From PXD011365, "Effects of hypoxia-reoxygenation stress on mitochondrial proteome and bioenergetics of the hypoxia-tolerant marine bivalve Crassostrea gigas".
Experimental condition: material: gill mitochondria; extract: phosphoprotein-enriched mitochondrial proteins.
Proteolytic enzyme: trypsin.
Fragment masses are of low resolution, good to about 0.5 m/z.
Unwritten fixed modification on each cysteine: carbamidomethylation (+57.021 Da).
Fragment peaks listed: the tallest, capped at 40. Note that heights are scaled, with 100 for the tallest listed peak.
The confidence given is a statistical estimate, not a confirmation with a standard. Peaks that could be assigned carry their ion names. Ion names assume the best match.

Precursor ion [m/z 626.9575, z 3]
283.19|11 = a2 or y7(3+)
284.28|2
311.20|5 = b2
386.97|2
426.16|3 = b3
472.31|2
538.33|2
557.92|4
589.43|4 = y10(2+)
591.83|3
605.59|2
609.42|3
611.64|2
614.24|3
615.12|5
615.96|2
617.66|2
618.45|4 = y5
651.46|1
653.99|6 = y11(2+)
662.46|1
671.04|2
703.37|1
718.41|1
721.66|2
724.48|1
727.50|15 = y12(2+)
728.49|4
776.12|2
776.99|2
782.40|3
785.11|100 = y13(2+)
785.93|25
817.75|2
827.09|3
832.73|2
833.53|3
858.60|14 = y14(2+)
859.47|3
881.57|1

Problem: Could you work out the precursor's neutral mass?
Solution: Neutral mass: 1877.851 Da; formula: (m/z − 1.00728) × 3.

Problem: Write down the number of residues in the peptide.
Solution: 15 residues.

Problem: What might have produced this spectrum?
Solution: YFDFEDDTLDMALRK [0.99]

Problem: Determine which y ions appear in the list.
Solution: y5, y10, y11, y12, y13 and y14.

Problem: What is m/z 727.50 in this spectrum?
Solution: At m/z 727.50: y12(2+), corresponding to the last 12 residues (FEDDTLDMALRK), charge 2+.

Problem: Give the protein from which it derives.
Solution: PH and SEC7 domain-containing protein 3 (A0A8W8JTC0), residues 388 to 402; the same sequence is also encoded elsewhere (other genes: 2).